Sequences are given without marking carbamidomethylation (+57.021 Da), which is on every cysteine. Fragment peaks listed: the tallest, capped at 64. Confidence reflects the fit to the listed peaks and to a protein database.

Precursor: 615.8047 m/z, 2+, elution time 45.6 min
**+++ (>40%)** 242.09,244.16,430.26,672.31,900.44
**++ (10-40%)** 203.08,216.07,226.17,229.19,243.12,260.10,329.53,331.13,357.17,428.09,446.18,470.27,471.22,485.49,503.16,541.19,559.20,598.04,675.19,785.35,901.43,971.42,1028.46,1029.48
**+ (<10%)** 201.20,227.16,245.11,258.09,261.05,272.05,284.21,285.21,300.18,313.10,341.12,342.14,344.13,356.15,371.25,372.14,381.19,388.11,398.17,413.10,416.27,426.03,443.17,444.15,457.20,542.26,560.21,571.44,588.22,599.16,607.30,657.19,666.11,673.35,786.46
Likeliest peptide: DSGADLIEWPK, probability 0.99
Mods: none | Formula: C55H83N13O19 | Monoisotopic mass: 1229.5928 Da | Matched intensity: 59% | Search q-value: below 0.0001 | From protein: Uroporphyrinogen-III C-methyltransferase (nasF, P42437) | Organism: Bacillus subtilis
Annotation: y2 244.16, y3 430.26, y5 672.31, y6 785.35, y7 900.44, y8 971.42, y9 1028.46, b2 203.08, b3 260.10, b4 331.13, b5 446.18, y2-18 226.17, y3-17 413.10, b3-18 242.09, b4-18 313.10, b5-18 428.09, b6-18 541.19, b6 or y4 559.20, y5 isotope 673.35, y6 isotope 786.46, y7 isotope 901.43, y9 isotope 1029.48

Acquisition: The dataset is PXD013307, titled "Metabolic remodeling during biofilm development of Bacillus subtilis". This one is from Bacillus subtilis subsp. subtilis NCIB 3610 = ATCC 6051 = DSM 10. Sample details: strain: NCIB 3610; material: pellicle biofilm cells; time: 32 h. The protein sample was treated with trypsin for digestion. Peptide fragmentation: HCD. Fragment m/z values are accurate only to about 0.5.